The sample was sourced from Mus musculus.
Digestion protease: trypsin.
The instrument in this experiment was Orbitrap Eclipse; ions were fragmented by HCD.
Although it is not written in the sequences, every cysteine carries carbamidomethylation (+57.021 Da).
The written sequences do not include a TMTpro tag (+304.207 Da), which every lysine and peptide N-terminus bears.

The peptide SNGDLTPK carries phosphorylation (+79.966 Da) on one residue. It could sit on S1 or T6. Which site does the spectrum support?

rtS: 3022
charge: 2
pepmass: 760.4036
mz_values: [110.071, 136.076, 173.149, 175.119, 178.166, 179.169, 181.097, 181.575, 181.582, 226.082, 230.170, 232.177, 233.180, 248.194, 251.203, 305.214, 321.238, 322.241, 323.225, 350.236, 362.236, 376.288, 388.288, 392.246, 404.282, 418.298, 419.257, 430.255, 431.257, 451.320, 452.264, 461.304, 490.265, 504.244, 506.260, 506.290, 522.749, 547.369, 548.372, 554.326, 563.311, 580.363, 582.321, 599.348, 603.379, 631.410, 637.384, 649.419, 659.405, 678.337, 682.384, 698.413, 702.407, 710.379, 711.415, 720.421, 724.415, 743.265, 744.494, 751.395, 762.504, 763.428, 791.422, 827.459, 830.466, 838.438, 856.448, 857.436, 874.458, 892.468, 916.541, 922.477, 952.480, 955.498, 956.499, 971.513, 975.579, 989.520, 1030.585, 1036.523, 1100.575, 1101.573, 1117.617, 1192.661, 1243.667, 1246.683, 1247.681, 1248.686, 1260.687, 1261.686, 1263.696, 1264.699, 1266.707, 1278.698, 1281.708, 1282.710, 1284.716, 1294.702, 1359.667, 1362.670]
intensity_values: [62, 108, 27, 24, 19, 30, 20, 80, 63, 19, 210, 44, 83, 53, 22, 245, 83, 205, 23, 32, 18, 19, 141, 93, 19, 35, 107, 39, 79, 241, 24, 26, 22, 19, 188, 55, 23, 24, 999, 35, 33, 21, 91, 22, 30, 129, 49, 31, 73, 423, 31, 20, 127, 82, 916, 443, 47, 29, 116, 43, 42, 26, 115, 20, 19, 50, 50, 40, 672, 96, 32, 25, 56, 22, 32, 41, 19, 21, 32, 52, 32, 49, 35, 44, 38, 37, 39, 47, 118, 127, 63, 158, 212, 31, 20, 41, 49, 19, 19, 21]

The modification is assigned to T6: SNGDLT[Phospho]PK. It is T6, and not S1, that fits b1 at 392.246, b4 at 678.337 and b5 at 791.422.

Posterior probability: 99%
Labelled peaks: tag ion at 305.214, b1 at 392.246, y1 at 451.320, b2 at 506.290, y2 at 548.372, b3 at 563.311, y3-98 at 631.410, b4 at 678.337, parent-98^2 at 711.415, y4-98 at 744.494, parent-18^2 at 751.395, a5 at 763.428, b5 at 791.422, b6-98 at 874.458, y6-98 at 916.541, b7-98 at 971.513, y7-98 at 1030.585